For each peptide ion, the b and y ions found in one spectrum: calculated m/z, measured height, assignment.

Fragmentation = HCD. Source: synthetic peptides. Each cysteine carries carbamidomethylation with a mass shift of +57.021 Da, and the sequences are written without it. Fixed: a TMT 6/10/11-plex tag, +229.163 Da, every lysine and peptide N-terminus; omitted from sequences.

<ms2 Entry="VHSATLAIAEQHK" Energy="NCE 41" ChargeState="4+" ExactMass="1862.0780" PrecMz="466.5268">
<peaks>
<Peak m_z="233.652" RelativeIntensity="690" ann="b2 2+"/>
<Peak m_z="257.171" RelativeIntensity="330" ann="y2 2+"/>
<Peak m_z="277.168" RelativeIntensity="510" ann="b3 2+"/>
<Peak m_z="312.687" RelativeIntensity="540" ann="b4 2+"/>
<Peak m_z="321.200" RelativeIntensity="20" ann="y3 2+"/>
<Peak m_z="329.239" RelativeIntensity="730" ann="b1"/>
<Peak m_z="363.211" RelativeIntensity="270" ann="b5 2+"/>
<Peak m_z="376.276" RelativeIntensity="1000" ann="y1"/>
<Peak m_z="385.722" RelativeIntensity="50" ann="y4 2+"/>
<Peak m_z="419.753" RelativeIntensity="110" ann="b6 2+"/>
<Peak m_z="421.240" RelativeIntensity="180" ann="y5 2+"/>
<Peak m_z="455.271" RelativeIntensity="130" ann="b7 2+"/>
<Peak m_z="466.298" RelativeIntensity="550" ann="b2"/>
<Peak m_z="477.782" RelativeIntensity="70" ann="y6 2+"/>
<Peak m_z="513.335" RelativeIntensity="690" ann="y2"/>
<Peak m_z="553.330" RelativeIntensity="150" ann="b3"/>
<Peak m_z="569.843" RelativeIntensity="20" ann="y8 2+"/>
<Peak m_z="624.367" RelativeIntensity="310" ann="b4"/>
<Peak m_z="641.393" RelativeIntensity="150" ann="y3"/>
<Peak m_z="725.414" RelativeIntensity="100" ann="b5"/>
<Peak m_z="770.436" RelativeIntensity="120" ann="y4"/>
<Peak m_z="838.498" RelativeIntensity="30" ann="b6"/>
<Peak m_z="841.473" RelativeIntensity="190" ann="y5"/>
<Peak m_z="909.536" RelativeIntensity="60" ann="b7"/>
<Peak m_z="954.557" RelativeIntensity="30" ann="y6"/>
<Peak m_z="1025.594" RelativeIntensity="30" ann="y7"/>
</peaks>
</ms2>

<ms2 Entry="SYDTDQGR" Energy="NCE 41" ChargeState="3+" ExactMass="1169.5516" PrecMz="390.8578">
<peaks>
<Peak m_z="175.119" RelativeIntensity="540" ann="y1"/>
<Peak m_z="232.140" RelativeIntensity="260" ann="y2"/>
<Peak m_z="360.199" RelativeIntensity="1000" ann="y3"/>
<Peak m_z="475.226" RelativeIntensity="340" ann="y4"/>
<Peak m_z="480.266" RelativeIntensity="600" ann="b2"/>
<Peak m_z="576.274" RelativeIntensity="160" ann="y5"/>
<Peak m_z="595.292" RelativeIntensity="270" ann="b3"/>
<Peak m_z="691.301" RelativeIntensity="90" ann="y6"/>
</peaks>
</ms2>

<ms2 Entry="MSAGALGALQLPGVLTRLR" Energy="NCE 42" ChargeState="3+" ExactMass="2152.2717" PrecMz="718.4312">
<peaks>
<Peak m_z="175.119" RelativeIntensity="280" ann="y1"/>
<Peak m_z="288.203" RelativeIntensity="80" ann="y2"/>
<Peak m_z="329.722" RelativeIntensity="20" ann="y5 2+"/>
<Peak m_z="361.211" RelativeIntensity="150" ann="b1"/>
<Peak m_z="407.767" RelativeIntensity="20" ann="y7 2+"/>
<Peak m_z="444.304" RelativeIntensity="30" ann="y3"/>
<Peak m_z="448.243" RelativeIntensity="100" ann="b2"/>
<Peak m_z="456.293" RelativeIntensity="610" ann="y8 2+"/>
<Peak m_z="512.835" RelativeIntensity="90" ann="y9 2+"/>
<Peak m_z="519.280" RelativeIntensity="110" ann="b3"/>
<Peak m_z="545.352" RelativeIntensity="30" ann="y4"/>
<Peak m_z="576.301" RelativeIntensity="260" ann="b4"/>
<Peak m_z="576.864" RelativeIntensity="20" ann="y10 2+"/>
<Peak m_z="633.406" RelativeIntensity="20" ann="y11 2+"/>
<Peak m_z="647.338" RelativeIntensity="1000" ann="b5"/>
<Peak m_z="658.436" RelativeIntensity="70" ann="y5"/>
<Peak m_z="697.436" RelativeIntensity="20" ann="y13 2+"/>
<Peak m_z="753.978" RelativeIntensity="20" ann="y14 2+"/>
<Peak m_z="757.504" RelativeIntensity="20" ann="y6"/>
<Peak m_z="760.422" RelativeIntensity="230" ann="b6"/>
<Peak m_z="814.526" RelativeIntensity="70" ann="y7"/>
<Peak m_z="817.444" RelativeIntensity="620" ann="b7"/>
<Peak m_z="818.007" RelativeIntensity="20" ann="y16 2+"/>
<Peak m_z="853.525" RelativeIntensity="30" ann="y17 2+"/>
<Peak m_z="888.481" RelativeIntensity="780" ann="b8"/>
<Peak m_z="897.041" RelativeIntensity="60" ann="y18 2+"/>
<Peak m_z="911.578" RelativeIntensity="460" ann="y8"/>
<Peak m_z="933.545" RelativeIntensity="10" ann="b17 2+"/>
<Peak m_z="1001.565" RelativeIntensity="220" ann="b9"/>
<Peak m_z="1024.663" RelativeIntensity="60" ann="y9"/>
<Peak m_z="1129.624" RelativeIntensity="90" ann="b10"/>
<Peak m_z="1152.721" RelativeIntensity="30" ann="y10"/>
<Peak m_z="1242.708" RelativeIntensity="10" ann="b11"/>
<Peak m_z="1265.805" RelativeIntensity="10" ann="y11"/>
</peaks>
</ms2>

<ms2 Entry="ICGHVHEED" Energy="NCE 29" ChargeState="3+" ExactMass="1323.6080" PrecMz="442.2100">
<peaks>
<Peak m_z="134.045" RelativeIntensity="360" ann="y1"/>
<Peak m_z="263.087" RelativeIntensity="50" ann="y2"/>
<Peak m_z="343.254" RelativeIntensity="90" ann="b1"/>
<Peak m_z="349.186" RelativeIntensity="320" ann="b4 2+"/>
<Peak m_z="392.130" RelativeIntensity="10" ann="y3"/>
<Peak m_z="398.720" RelativeIntensity="100" ann="b5 2+"/>
<Peak m_z="467.250" RelativeIntensity="1000" ann="b6 2+"/>
<Peak m_z="503.285" RelativeIntensity="60" ann="b2"/>
<Peak m_z="529.189" RelativeIntensity="50" ann="y4"/>
<Peak m_z="531.771" RelativeIntensity="720" ann="b7 2+"/>
<Peak m_z="560.306" RelativeIntensity="160" ann="b3"/>
<Peak m_z="596.293" RelativeIntensity="200" ann="b8 2+"/>
<Peak m_z="628.257" RelativeIntensity="50" ann="y5"/>
<Peak m_z="697.365" RelativeIntensity="240" ann="b4"/>
<Peak m_z="796.434" RelativeIntensity="410" ann="b5"/>
</peaks>
</ms2>

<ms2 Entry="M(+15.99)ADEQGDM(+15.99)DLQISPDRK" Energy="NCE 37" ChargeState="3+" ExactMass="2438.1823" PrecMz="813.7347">
<peaks>
<Peak m_z="266.692" RelativeIntensity="720" ann="y2 2+"/>
<Peak m_z="372.732" RelativeIntensity="120" ann="y4 2+"/>
<Peak m_z="376.276" RelativeIntensity="160" ann="y1"/>
<Peak m_z="377.206" RelativeIntensity="80" ann="b1"/>
<Peak m_z="416.248" RelativeIntensity="80" ann="y5 2+"/>
<Peak m_z="472.790" RelativeIntensity="40" ann="y6 2+"/>
<Peak m_z="532.377" RelativeIntensity="160" ann="y2"/>
<Peak m_z="536.819" RelativeIntensity="40" ann="y7 2+"/>
<Peak m_z="563.270" RelativeIntensity="120" ann="b3"/>
<Peak m_z="593.361" RelativeIntensity="1000" ann="y8 2+"/>
<Peak m_z="650.875" RelativeIntensity="80" ann="y9 2+"/>
<Peak m_z="724.392" RelativeIntensity="120" ann="y10 2+"/>
<Peak m_z="744.457" RelativeIntensity="120" ann="y4"/>
<Peak m_z="820.371" RelativeIntensity="80" ann="b5"/>
<Peak m_z="831.489" RelativeIntensity="200" ann="y5"/>
<Peak m_z="944.573" RelativeIntensity="120" ann="y6"/>
<Peak m_z="992.419" RelativeIntensity="80" ann="b7"/>
</peaks>
</ms2>

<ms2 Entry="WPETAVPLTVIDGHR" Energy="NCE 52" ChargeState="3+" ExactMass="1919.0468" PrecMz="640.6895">
<peaks>
<Peak m_z="175.119" RelativeIntensity="430" ann="y1"/>
<Peak m_z="369.199" RelativeIntensity="650" ann="y3"/>
<Peak m_z="416.250" RelativeIntensity="1000" ann="b1"/>
<Peak m_z="484.226" RelativeIntensity="50" ann="y4"/>
<Peak m_z="513.302" RelativeIntensity="20" ann="b2"/>
<Peak m_z="597.310" RelativeIntensity="70" ann="y5"/>
<Peak m_z="642.345" RelativeIntensity="280" ann="b3"/>
<Peak m_z="696.379" RelativeIntensity="30" ann="y6"/>
<Peak m_z="743.393" RelativeIntensity="210" ann="b4"/>
<Peak m_z="797.426" RelativeIntensity="60" ann="y7"/>
<Peak m_z="814.430" RelativeIntensity="90" ann="b5"/>
<Peak m_z="910.510" RelativeIntensity="20" ann="y8"/>
<Peak m_z="913.498" RelativeIntensity="10" ann="b6"/>
<Peak m_z="1007.563" RelativeIntensity="20" ann="y9"/>
</peaks>
</ms2>

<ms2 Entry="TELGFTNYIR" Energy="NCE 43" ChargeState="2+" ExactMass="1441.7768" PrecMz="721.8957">
<peaks>
<Peak m_z="175.119" RelativeIntensity="1000" ann="y1"/>
<Peak m_z="288.203" RelativeIntensity="120" ann="y2"/>
<Peak m_z="331.218" RelativeIntensity="340" ann="b1"/>
<Peak m_z="451.266" RelativeIntensity="130" ann="y3"/>
<Peak m_z="460.260" RelativeIntensity="770" ann="b2"/>
<Peak m_z="565.309" RelativeIntensity="100" ann="y4"/>
<Peak m_z="573.345" RelativeIntensity="320" ann="b3"/>
<Peak m_z="630.366" RelativeIntensity="750" ann="b4"/>
<Peak m_z="666.357" RelativeIntensity="70" ann="y5"/>
<Peak m_z="777.434" RelativeIntensity="440" ann="b5"/>
<Peak m_z="813.425" RelativeIntensity="40" ann="y6"/>
<Peak m_z="870.447" RelativeIntensity="200" ann="y7"/>
<Peak m_z="878.482" RelativeIntensity="240" ann="b6"/>
<Peak m_z="983.531" RelativeIntensity="240" ann="y8"/>
<Peak m_z="992.525" RelativeIntensity="380" ann="b7"/>
<Peak m_z="1112.573" RelativeIntensity="120" ann="y9"/>
<Peak m_z="1155.588" RelativeIntensity="40" ann="b8"/>
</peaks>
</ms2>

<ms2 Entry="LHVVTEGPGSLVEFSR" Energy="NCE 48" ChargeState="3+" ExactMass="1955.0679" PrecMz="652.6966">
<peaks>
<Peak m_z="175.119" RelativeIntensity="130" ann="y1"/>
<Peak m_z="240.660" RelativeIntensity="190" ann="b2 2+"/>
<Peak m_z="262.151" RelativeIntensity="40" ann="y2"/>
<Peak m_z="290.194" RelativeIntensity="70" ann="b3 2+"/>
<Peak m_z="339.729" RelativeIntensity="10" ann="b4 2+"/>
<Peak m_z="343.254" RelativeIntensity="550" ann="b1"/>
<Peak m_z="409.219" RelativeIntensity="110" ann="y3"/>
<Peak m_z="480.313" RelativeIntensity="1000" ann="b2"/>
<Peak m_z="483.285" RelativeIntensity="10" ann="b7 2+"/>
<Peak m_z="538.262" RelativeIntensity="70" ann="y4"/>
<Peak m_z="579.382" RelativeIntensity="200" ann="b3"/>
<Peak m_z="637.330" RelativeIntensity="70" ann="y5"/>
<Peak m_z="678.450" RelativeIntensity="50" ann="b4"/>
<Peak m_z="750.414" RelativeIntensity="30" ann="y6"/>
<Peak m_z="837.446" RelativeIntensity="30" ann="y7"/>
<Peak m_z="894.468" RelativeIntensity="60" ann="y8"/>
<Peak m_z="991.521" RelativeIntensity="30" ann="y9"/>
<Peak m_z="1048.542" RelativeIntensity="20" ann="y10"/>
</peaks>
</ms2>

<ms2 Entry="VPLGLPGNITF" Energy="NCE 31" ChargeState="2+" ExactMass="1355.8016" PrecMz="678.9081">
<peaks>
<Peak m_z="166.086" RelativeIntensity="50" ann="y1"/>
<Peak m_z="267.134" RelativeIntensity="130" ann="y2"/>
<Peak m_z="329.239" RelativeIntensity="180" ann="b1"/>
<Peak m_z="539.375" RelativeIntensity="40" ann="b3"/>
<Peak m_z="596.397" RelativeIntensity="260" ann="b4"/>
<Peak m_z="648.335" RelativeIntensity="130" ann="y6"/>
<Peak m_z="709.481" RelativeIntensity="1000" ann="b5"/>
<Peak m_z="863.555" RelativeIntensity="50" ann="b7"/>
<Peak m_z="977.598" RelativeIntensity="300" ann="b8"/>
<Peak m_z="1090.682" RelativeIntensity="80" ann="b9"/>
</peaks>
</ms2>

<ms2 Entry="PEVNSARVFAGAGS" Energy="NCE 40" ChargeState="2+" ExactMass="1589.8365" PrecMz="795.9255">
<peaks>
<Peak m_z="106.050" RelativeIntensity="60" ann="y1"/>
<Peak m_z="163.071" RelativeIntensity="220" ann="y2"/>
<Peak m_z="234.108" RelativeIntensity="30" ann="y3"/>
<Peak m_z="291.130" RelativeIntensity="60" ann="y4"/>
<Peak m_z="327.223" RelativeIntensity="40" ann="b1"/>
<Peak m_z="362.167" RelativeIntensity="60" ann="y5"/>
<Peak m_z="456.266" RelativeIntensity="1000" ann="b2"/>
<Peak m_z="492.277" RelativeIntensity="440" ann="b7 2+"/>
<Peak m_z="509.235" RelativeIntensity="60" ann="y6"/>
<Peak m_z="541.811" RelativeIntensity="50" ann="b8 2+"/>
<Peak m_z="555.334" RelativeIntensity="450" ann="b3"/>
<Peak m_z="608.304" RelativeIntensity="30" ann="y7"/>
<Peak m_z="615.346" RelativeIntensity="90" ann="b9 2+"/>
<Peak m_z="650.864" RelativeIntensity="80" ann="b10 2+"/>
<Peak m_z="669.377" RelativeIntensity="450" ann="b4"/>
<Peak m_z="679.375" RelativeIntensity="180" ann="b11 2+"/>
<Peak m_z="714.893" RelativeIntensity="100" ann="b12 2+"/>
<Peak m_z="743.404" RelativeIntensity="100" ann="b13 2+"/>
<Peak m_z="756.409" RelativeIntensity="390" ann="b5"/>
<Peak m_z="764.405" RelativeIntensity="90" ann="y8"/>
<Peak m_z="827.446" RelativeIntensity="290" ann="b6"/>
<Peak m_z="835.442" RelativeIntensity="160" ann="y9"/>
<Peak m_z="922.474" RelativeIntensity="160" ann="y10"/>
<Peak m_z="1036.517" RelativeIntensity="250" ann="y11"/>
<Peak m_z="1135.585" RelativeIntensity="360" ann="y12"/>
<Peak m_z="1264.628" RelativeIntensity="100" ann="y13"/>
</peaks>
</ms2>